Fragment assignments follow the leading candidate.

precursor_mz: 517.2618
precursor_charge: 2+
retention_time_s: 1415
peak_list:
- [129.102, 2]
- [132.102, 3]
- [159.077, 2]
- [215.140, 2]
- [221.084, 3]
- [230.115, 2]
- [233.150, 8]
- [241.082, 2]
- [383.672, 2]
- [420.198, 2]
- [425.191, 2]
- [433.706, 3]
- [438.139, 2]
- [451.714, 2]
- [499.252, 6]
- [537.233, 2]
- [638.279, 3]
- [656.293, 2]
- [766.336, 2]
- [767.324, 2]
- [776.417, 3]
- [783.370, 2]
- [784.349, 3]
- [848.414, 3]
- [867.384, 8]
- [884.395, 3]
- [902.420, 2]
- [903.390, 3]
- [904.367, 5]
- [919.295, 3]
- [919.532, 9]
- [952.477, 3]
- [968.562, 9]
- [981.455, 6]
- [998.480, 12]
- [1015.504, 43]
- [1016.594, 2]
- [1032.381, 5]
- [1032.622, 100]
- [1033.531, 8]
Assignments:
132.102: y1+ +L
233.150: y2+ +T
776.417: y7+
902.420: b8+
451.714: b8++
215.140: y2-H2O+
241.082: b2-NH3+
656.293: b6-NH3+
783.370: b7-H2O+
784.349: b7-NH3+
230.115: a2+
Proposed peptide: QEDKATQTL, probability 90%
Modifications: none; Formula: C42H72N12O18; Mass error: +0.3 ppm; Intensity explained: 11%; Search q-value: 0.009; From protein: Bcl-2-modifying factor (BMF, Q96LC9); Protein positions: 65-73; Organism: Homo sapiens; Neutral mass: 1032.509 Da; Order taken from the database: Q1-E2, D3-Q7

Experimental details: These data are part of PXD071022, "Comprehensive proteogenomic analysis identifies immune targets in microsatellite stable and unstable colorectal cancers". Taxon: Homo sapiens. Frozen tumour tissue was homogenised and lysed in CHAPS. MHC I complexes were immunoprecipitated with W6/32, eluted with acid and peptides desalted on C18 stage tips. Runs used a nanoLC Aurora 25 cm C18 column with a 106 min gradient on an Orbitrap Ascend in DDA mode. Sample conditions: material: primary tumor tissue (colon); clinical group: colorectal adenocarcinoma; extract: HLA class I peptides (W6/32 immunoprecipitation). The peptides went into the measurement without being digested by a protease. Instrument used: Orbitrap Ascend.